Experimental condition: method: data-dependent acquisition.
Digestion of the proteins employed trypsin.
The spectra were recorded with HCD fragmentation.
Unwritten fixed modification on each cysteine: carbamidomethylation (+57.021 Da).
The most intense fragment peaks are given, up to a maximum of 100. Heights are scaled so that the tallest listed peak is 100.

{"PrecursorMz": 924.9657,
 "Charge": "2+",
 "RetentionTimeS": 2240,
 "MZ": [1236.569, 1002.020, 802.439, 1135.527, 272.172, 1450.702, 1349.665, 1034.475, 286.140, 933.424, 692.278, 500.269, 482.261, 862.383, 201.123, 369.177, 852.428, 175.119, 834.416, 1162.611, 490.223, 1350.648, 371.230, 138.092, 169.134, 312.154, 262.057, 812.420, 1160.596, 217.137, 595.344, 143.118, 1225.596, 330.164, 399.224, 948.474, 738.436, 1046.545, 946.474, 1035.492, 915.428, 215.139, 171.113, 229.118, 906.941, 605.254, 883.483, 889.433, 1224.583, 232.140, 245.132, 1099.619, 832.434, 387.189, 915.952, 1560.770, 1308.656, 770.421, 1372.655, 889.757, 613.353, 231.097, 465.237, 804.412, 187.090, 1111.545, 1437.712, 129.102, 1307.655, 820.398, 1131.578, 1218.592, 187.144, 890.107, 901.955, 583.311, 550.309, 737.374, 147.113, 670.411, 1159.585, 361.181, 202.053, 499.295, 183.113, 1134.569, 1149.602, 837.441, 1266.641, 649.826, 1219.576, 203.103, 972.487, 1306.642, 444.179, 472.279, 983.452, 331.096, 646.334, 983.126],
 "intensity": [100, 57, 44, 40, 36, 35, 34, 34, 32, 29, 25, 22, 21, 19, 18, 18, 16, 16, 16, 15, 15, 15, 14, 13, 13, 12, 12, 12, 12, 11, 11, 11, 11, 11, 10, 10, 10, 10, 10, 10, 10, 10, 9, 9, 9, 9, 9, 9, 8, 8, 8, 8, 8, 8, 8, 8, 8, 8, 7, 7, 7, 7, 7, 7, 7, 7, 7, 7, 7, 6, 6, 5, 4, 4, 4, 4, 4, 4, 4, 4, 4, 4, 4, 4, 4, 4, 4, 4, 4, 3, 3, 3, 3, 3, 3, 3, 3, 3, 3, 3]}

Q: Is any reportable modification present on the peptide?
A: Yes, the following: acetylation on K11.

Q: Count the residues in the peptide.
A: Residues: 17.

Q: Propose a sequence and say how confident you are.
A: GLDITITTTAK[Acetyl]SDEEGR, probability 0.90

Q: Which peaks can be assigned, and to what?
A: 175.119 (y1) | 232.140 (y2) | 361.181 (y3) | 490.223 (y4) | 605.254 (y5) | 692.278 (y6) | 862.383 (y7) | 933.424 (y8) | 1034.475 (y9) | 1135.527 (y10) | 1236.569 (y11) | 1349.665 (y12) | 1450.702 (y13) | 171.113 (b2) | 286.140 (b3) | 399.224 (b4) | 500.269 (b5) | 613.353 (b6) | 915.428 (y8-H2O) | 482.261 (b5-H2O) | 595.344 (b6-H2O) | 143.118 (a2) | 371.230 (a4) | 472.279 (a5) | 915.952 (p-H2O++) | 187.144 (IT-CO internal) | 201.123 (LD-CO internal) | 203.103 (TT internal) | 215.139 (IT internal) | 229.118 (LD internal) | 312.154 (DIT-H2O internal) | 330.164 (DIT internal)

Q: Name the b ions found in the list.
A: b2, b3, b4, b5 and b6.

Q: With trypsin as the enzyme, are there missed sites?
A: Zero missed sites.

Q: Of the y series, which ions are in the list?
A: y1, y2, y3, y4, y5, y6, y7, y8, y9, y10, y11, y12 and y13.